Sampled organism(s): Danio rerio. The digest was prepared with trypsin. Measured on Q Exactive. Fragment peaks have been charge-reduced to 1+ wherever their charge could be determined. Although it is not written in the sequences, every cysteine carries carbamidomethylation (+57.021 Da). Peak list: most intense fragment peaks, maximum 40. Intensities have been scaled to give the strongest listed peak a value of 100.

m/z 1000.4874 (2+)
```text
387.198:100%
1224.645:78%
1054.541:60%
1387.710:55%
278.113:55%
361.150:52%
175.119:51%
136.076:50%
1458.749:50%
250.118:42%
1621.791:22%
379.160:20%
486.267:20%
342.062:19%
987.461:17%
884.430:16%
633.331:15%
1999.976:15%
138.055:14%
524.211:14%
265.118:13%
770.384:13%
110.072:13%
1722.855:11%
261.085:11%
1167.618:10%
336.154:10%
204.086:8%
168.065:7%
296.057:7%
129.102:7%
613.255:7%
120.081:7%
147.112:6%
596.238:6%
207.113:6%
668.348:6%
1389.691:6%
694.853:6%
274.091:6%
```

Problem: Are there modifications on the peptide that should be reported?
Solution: None to report.

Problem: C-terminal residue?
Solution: It is arginine (R).

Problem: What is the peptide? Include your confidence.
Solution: NYTYAYGLGLNHFVPDR
Confidence: 99%

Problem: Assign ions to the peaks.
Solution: y1 = 175.119, y3 = 387.198, y4 = 486.267, y5 = 633.331, y6 = 770.384, y7 = 884.430, y9 = 1054.541, y10 = 1167.618, y11 = 1224.645, y12 = 1387.710, y13 = 1458.749, y14 = 1621.791, y15 = 1722.855, b2 = 278.113, b3 = 379.160, b5 = 613.255, b2-NH3 = 261.085, b3-H2O = 361.150, b4-H2O = 524.211, b5-NH3 = 596.238, a2 = 250.118, internal-YT = 265.118, internal-TYA = 336.154, immonium H = 110.072, immonium F = 120.081, immonium Y = 136.076

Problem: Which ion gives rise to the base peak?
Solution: m/z: 387.198 | Ion: y3 | Description: the last 3 residues (PDR), charge 1+

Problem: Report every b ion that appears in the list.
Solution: b2, b3 and b5.

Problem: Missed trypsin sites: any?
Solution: Zero.

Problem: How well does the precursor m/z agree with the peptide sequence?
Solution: With a calculated m/z of 1000.4867, the error comes to +0.7 ppm.